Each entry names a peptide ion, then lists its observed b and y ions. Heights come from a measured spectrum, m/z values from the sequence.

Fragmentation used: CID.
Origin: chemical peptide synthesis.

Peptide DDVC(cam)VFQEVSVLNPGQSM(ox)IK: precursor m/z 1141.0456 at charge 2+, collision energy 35
<peaks>
330.130 | 0.010 [b3]
407.232 | 0.007 [y3]
490.160 | 0.019 [b4]
494.264 | 0.080 [y4]
589.229 | 0.049 [b5]
595.316 | 0.015 [y11++]
622.323 | 0.017 [y5]
679.344 | 0.035 [y6]
709.371 | 0.026 [y13++]
736.297 | 0.057 [b6]
773.401 | 0.013 [y14++]
776.397 | 1.000 [y7]
864.356 | 0.055 [b7]
890.440 | 0.931 [y8]
896.469 | 0.049 [y16++]
976.484 | 0.119 [y17++]
993.398 | 0.166 [b8]
1003.524 | 0.741 [y9]
1026.019 | 0.027 [y18++]
1083.532 | 0.053 [y19++]
1092.467 | 0.406 [b9]
1102.593 | 0.196 [y10]
1179.499 | 0.112 [b10]
1189.625 | 0.538 [y11]
1278.567 | 0.163 [b11]
1288.693 | 0.119 [y12]
1391.651 | 0.392 [b12]
1417.736 | 0.075 [y13]
1505.694 | 0.299 [b13]
1545.794 | 0.055 [y14]
1659.768 | 0.010 [b15]
1692.863 | 0.060 [y15]
1787.827 | 0.053 [b16]
1791.931 | 0.018 [y16]
1874.859 | 0.013 [b17]
</peaks>

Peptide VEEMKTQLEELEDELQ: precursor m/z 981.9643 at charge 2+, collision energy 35
<peaks>
358.161 | 0.129 [b3]
389.203 | 0.034 [y3]
480.247 | 0.002 [b8++]
489.201 | 0.085 [b4]
504.230 | 0.138 [y4]
544.768 | 0.004 [b9++]
609.290 | 0.013 [b10++]
617.296 | 0.109 [b5]
633.273 | 0.195 [y5]
665.832 | 0.042 [b11++]
718.344 | 0.147 [b6]
730.353 | 0.152 [b12++]
746.357 | 0.417 [y6]
787.866 | 0.229 [b13++]
803.387 | 0.128 [y13++]
846.403 | 0.390 [b7]
852.388 | 0.627 [b14++]
867.909 | 0.248 [y14++]
875.399 | 0.410 [y7]
908.930 | 1.000 [b15++]
932.430 | 0.064 [y15++]
959.487 | 0.759 [b8]
1004.442 | 0.291 [y8]
1088.529 | 0.778 [b9]
1117.526 | 0.271 [y9]
1217.572 | 0.690 [b10]
1245.584 | 0.099 [y10]
1330.656 | 0.688 [b11]
1346.632 | 0.231 [y11]
1459.698 | 0.614 [b12]
1474.727 | 0.131 [y12]
1574.725 | 0.167 [b13]
1605.768 | 0.053 [y13]
1703.768 | 0.371 [b14]
1734.810 | 0.015 [y14]
1816.852 | 0.288 [b15]
</peaks>

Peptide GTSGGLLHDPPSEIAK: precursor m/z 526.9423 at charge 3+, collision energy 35
<peaks>
159.076 | 0.039 [b2]
166.121 | 0.001 [y3++]
218.150 | 0.002 [y2]
246.108 | 0.004 [b3]
274.158 | 0.001 [y5++]
303.130 | 0.008 [b4]
322.684 | 0.005 [y6++]
331.234 | 0.014 [y3]
360.151 | 0.005 [b5]
362.193 | 0.011 [b8++]
371.211 | 0.108 [y7++]
419.706 | 0.032 [b9++]
428.724 | 0.036 [y8++]
460.277 | 0.004 [y4]
468.233 | 0.324 [b10++]
473.235 | 0.018 [b6]
497.254 | 0.057 [y9++]
516.759 | 0.027 [b11++]
547.309 | 0.007 [y5]
553.796 | 0.121 [y10++]
586.320 | 0.007 [b7]
610.338 | 0.046 [y11++]
624.796 | 0.001 [b13++]
638.848 | 0.141 [y12++]
644.361 | 0.047 [y6]
667.359 | 0.283 [y13++]
681.338 | 0.006 [b14++]
710.875 | 1.000 [y14++]
716.857 | 0.003 [b15++]
723.378 | 0.014 [b8]
741.414 | 0.132 [y7]
761.399 | 0.002 [y15++]
838.405 | 0.022 [b9]
856.441 | 0.040 [y8]
935.458 | 0.001 [b10]
993.500 | 0.001 [y9]
</peaks>

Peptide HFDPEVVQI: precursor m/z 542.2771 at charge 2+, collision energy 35
<peaks>
249.111 | 0.003 [b4++]
260.160 | 0.192 [y2]
285.135 | 0.002 [b2]
359.229 | 0.181 [y3]
363.166 | 0.070 [b6++]
400.162 | 0.014 [b3]
412.701 | 1.000 [b7++]
458.297 | 0.015 [y4]
476.730 | 0.198 [b8++]
587.340 | 0.001 [y5]
626.257 | 0.049 [b5]
684.393 | 0.012 [y6]
725.325 | 0.657 [b6]
824.394 | 0.528 [b7]
946.488 | 0.001 [y8]
952.452 | 0.110 [b8]
</peaks>

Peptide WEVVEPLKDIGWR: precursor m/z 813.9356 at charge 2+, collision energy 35
<peaks>
316.129 | 0.165 [b2]
361.198 | 0.011 [y2]
415.198 | 0.142 [b3]
418.220 | 0.047 [y3]
444.259 | 0.010 [y7++]
491.274 | 0.001 [b8++]
492.785 | 0.106 [y8++]
514.266 | 0.079 [b4]
531.304 | 0.593 [y4]
557.306 | 0.015 [y9++]
605.329 | 0.001 [b10++]
606.840 | 0.065 [y10++]
633.840 | 0.004 [b11++]
643.309 | 0.097 [b5]
646.331 | 0.341 [y5]
656.375 | 0.402 [y11++]
720.896 | 0.076 [y12++]
740.361 | 0.017 [b6]
774.426 | 0.074 [y6]
853.445 | 0.013 [b7]
887.510 | 0.029 [y7]
981.540 | 0.020 [b8]
984.562 | 1.000 [y8]
1096.567 | 0.422 [b9]
1113.605 | 0.377 [y9]
1209.651 | 0.021 [b10]
1212.674 | 0.188 [y10]
1266.673 | 0.044 [b11]
1311.742 | 0.095 [y11]
1440.785 | 0.008 [y12]
1452.752 | 0.021 [b12]
</peaks>

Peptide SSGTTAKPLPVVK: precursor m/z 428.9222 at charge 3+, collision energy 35
<peaks>
147.113 | 0.077 [y1]
173.128 | 0.005 [y3++]
175.071 | 0.125 [b2]
221.655 | 0.013 [y4++]
232.093 | 0.004 [b3]
246.181 | 0.012 [y2]
278.197 | 0.003 [y5++]
317.164 | 0.017 [b7++]
326.723 | 0.064 [y6++]
333.140 | 0.026 [b4]
345.250 | 0.003 [y3]
390.771 | 0.021 [y7++]
422.232 | 0.010 [b9++]
434.188 | 0.003 [b5]
442.302 | 0.057 [y4]
470.759 | 0.017 [b10++]
476.813 | 0.064 [y9++]
505.225 | 0.019 [b6]
527.337 | 0.111 [y10++]
555.848 | 1.000 [y11++]
599.364 | 0.382 [y12++]
633.320 | 0.009 [b7]
652.439 | 0.081 [y6]
780.534 | 0.002 [y7]
843.457 | 0.002 [b9]
851.571 | 0.001 [y8]
952.619 | 0.001 [y9]
</peaks>